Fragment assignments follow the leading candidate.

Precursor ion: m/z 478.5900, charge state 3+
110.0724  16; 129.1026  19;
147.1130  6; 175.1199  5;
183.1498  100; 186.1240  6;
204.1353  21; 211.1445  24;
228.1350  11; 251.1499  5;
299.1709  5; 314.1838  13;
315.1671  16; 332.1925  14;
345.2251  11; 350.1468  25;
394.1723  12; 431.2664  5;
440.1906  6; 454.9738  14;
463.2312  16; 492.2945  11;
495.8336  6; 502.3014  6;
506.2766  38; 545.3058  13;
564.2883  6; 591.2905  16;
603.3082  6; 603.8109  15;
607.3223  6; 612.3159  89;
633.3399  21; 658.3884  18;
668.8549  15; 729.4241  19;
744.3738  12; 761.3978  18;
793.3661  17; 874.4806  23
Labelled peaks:
147.1130 y1 +K
204.1353 y2 +G
332.1925 y3 +Q
431.2664 y4 +V
502.3014 y5 +A
633.3399 y6 +M
761.3978 y7 +Q
874.4806 y8 +L
506.2766 y9 2+ +H
612.3159 y11 2+ +PD
668.8549 y12 2+ +L
211.1445 b2 +PL
129.1026 y1-H2O
186.1240 y2-H2O
314.1838 y3-H2O
315.1671 y3-NH3
744.3738 y7-NH3
603.3082 y11-H2O 2+
603.8109 y11-NH3 2+
183.1498 a2
228.1350 int. VQ
251.1499 int. HL
299.1709 int. AVQ
350.1468 int. PDH
463.2312 int. LPDH
591.2905 int. PDHLQ
110.0724 imm. H
Candidate peptides:
#1 PLPDHLQMAVQGK, firm, 99%
Mods: none
Backbone bonds with an ion: 11 of 12
Taxon: Homo sapiens
Order taken from the database: P3-D4

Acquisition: Source organism: Homo sapiens. MS/MS fragmentation: HCD.